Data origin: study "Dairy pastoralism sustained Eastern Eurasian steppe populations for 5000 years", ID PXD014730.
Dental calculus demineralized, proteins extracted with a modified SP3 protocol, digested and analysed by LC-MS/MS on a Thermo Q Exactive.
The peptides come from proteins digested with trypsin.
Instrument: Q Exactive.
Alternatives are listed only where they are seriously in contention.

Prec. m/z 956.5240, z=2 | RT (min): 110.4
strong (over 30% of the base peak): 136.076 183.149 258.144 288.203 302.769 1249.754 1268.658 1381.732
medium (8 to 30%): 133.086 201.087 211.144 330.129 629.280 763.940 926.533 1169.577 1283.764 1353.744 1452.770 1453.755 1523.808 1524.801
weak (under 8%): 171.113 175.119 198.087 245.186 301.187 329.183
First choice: AEEAEVAALREVLAASGLL (99%)
Mods: none; Calculated mass: 1911.0313 Da; Error: +1.1 ppm; Explained intensity: 48%; Backbone bonds with an ion: 9 of 18; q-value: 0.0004; Measured neutral mass: 1911.033 Da; Residues the ladder does not order: A1-E2, A4-V6, A7-E11, S16-G17
Labelled peaks: 245.186 y2+; 1283.764 y13+; 201.087 b2+; 330.129 b3+; 629.280 b6+; 1169.577 b11+; 1268.658 b12+; 1381.732 b13+; 1452.770 b14+; 1523.808 b15+; 1353.744 a13+; 258.144 internal SGL; 329.183 internal ASGL; 1524.801 b15+ isotope